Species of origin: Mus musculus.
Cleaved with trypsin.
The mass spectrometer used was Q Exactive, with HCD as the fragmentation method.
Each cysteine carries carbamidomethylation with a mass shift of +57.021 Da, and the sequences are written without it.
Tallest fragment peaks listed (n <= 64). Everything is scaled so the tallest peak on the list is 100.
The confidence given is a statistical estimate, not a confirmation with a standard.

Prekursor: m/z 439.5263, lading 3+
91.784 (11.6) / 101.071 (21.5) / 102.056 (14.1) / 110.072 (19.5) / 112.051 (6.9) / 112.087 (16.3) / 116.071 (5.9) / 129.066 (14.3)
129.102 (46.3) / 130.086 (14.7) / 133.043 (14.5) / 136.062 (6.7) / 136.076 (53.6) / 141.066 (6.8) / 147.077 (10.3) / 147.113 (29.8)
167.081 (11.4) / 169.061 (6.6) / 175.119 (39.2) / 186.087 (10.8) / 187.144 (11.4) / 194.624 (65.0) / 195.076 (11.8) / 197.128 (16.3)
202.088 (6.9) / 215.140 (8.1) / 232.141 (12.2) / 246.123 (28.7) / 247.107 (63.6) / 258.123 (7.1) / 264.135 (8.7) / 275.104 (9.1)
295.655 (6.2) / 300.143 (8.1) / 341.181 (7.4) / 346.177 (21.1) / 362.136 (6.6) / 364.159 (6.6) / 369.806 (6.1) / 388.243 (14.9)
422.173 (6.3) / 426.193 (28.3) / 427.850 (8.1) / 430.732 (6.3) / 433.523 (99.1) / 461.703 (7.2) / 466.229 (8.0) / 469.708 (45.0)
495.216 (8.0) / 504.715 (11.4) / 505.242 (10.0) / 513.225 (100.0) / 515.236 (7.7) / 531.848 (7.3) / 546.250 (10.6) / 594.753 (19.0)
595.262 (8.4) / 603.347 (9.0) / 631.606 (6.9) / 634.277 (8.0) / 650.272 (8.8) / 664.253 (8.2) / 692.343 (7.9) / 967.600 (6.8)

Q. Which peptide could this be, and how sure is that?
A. QYSSCTSDGRR (0.99)

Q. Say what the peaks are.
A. 175.12 [y_1]; 388.24 [y_3]; 194.62 [y_3^2+]; 295.66 [y_5^2+]; 346.18 [y_6^2+]; 426.19 [y_7^2+]; 469.71 [y_8^2+]; 513.23 [y_9^2+]; 594.75 [y_10^2+]; 504.72 [y_9-NH3^2+]; 275.10 [b_2-NH3]; 362.14 [b_3-NH3]; 101.07 [a_1]; 264.14 [a_2]; 433.52 [precursor-H2O^3+]; 112.09 [imm. R-NH3]; 133.04 [imm. C(cam)]; 136.08 [imm. Y]

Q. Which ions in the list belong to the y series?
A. y1, y3, y5, y6, y7, y8, y9 and y10.

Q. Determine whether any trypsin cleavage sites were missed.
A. The enzyme failed to cut after R10, giving a count of 1.